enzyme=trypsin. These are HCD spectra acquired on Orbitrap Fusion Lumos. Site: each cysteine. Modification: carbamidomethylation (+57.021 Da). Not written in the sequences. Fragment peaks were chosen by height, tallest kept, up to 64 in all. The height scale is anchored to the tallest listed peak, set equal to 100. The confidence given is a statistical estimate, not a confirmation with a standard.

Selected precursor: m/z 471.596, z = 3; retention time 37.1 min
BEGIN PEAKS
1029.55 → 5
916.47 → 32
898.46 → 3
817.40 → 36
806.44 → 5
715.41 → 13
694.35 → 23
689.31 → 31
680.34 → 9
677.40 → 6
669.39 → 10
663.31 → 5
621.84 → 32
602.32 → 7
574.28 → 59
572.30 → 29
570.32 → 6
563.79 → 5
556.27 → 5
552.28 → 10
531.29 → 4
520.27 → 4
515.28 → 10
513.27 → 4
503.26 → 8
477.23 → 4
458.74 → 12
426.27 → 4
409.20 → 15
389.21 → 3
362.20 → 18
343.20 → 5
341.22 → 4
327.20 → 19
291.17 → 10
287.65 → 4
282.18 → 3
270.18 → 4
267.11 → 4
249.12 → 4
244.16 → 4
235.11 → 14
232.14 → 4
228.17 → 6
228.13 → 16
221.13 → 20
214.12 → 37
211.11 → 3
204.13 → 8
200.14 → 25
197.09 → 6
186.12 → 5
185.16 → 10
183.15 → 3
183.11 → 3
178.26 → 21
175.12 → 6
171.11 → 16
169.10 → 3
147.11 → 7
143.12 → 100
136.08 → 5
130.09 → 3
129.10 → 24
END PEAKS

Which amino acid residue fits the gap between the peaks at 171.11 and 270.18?
Measured gap 99.07 versus residue mass 99.07: a match to valine (V).

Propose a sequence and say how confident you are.
GIVNIVKDPDASGK [99%]

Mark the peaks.
147.11 -> y(1)+, 204.13 -> y(2)+, 291.17 -> y(3)+, 362.20 -> y(4)+, 477.23 -> y(5)+, 574.28 -> y(6)+, 287.65 -> y(6)++, 689.31 -> y(7)+, 817.40 -> y(8)+, 409.20 -> y(8)++, 916.47 -> y(9)+, 458.74 -> y(9)++, 1029.55 -> y(10)+, 515.28 -> y(10)++, 572.30 -> y(11)++, 621.84 -> y(12)++, 171.11 -> b(2)+, 270.18 -> b(3)+, 129.10 -> y(1)-H2O+, 130.09 -> y(1)-NH3+, 186.12 -> y(2)-H2O+, 556.27 -> y(6)-H2O+, 898.46 -> y(9)-H2O+, 563.79 -> y(11)-NH3++, 143.12 -> a(2)+, 200.14 -> internal NI-CO, 214.12 -> internal VN, 228.13 -> internal NI, 228.17 -> internal VK, 327.20 -> internal IVN, 343.20 -> internal VKD, 426.27 -> internal VNIV

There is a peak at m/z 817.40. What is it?
You are looking at y(8)+ at m/z 817.40, which corresponds to the last 8 residues (KDPDASGK), charge 1+.

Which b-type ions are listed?
b2 and b3.

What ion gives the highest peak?
The signal at m/z 143.12 corresponds to a(2)+, namely the first 2 residues (GI), charge 1+, minus CO.